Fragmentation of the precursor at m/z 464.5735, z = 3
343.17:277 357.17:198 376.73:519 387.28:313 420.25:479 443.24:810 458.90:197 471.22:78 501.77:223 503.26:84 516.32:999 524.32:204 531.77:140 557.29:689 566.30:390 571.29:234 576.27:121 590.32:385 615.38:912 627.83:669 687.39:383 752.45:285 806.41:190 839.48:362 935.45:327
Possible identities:
1) M(ox)LEYSHVEVLR (very high)
Modifications: oxidation on M1
Elemental formula: C61H98N16O19S
Calculated monoisotopic mass: 1390.6915 Da
Error: +5.2 ppm
Share of listed intensity explained: 57%
Neutral mass: 1390.699 Da
Residues whose order the peaks leave open: M1-L2, V9-R11
Ions assigned: 376.73 is y_6^2, 387.28 is y_3, 420.25 is y_7^2, 458.90 is precursor-17^3, 501.77 is y_8^2, 516.32 is y_4, 557.29 is y_9-18^2, 566.30 is y_9^2, 615.38 is y_5, 752.45 is y_6, 839.48 is y_7

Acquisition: organism=Arabidopsis thaliana. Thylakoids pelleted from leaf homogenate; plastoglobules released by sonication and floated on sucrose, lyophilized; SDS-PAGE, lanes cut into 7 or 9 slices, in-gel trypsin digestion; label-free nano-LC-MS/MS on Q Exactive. Sample conditions: strain: Col-0; time: 2.5 weeks growth; medium: soil, 16 hour photoperiod. Proteolysis was carried out with trypsin. What were the spectra measured on? Q Exactive.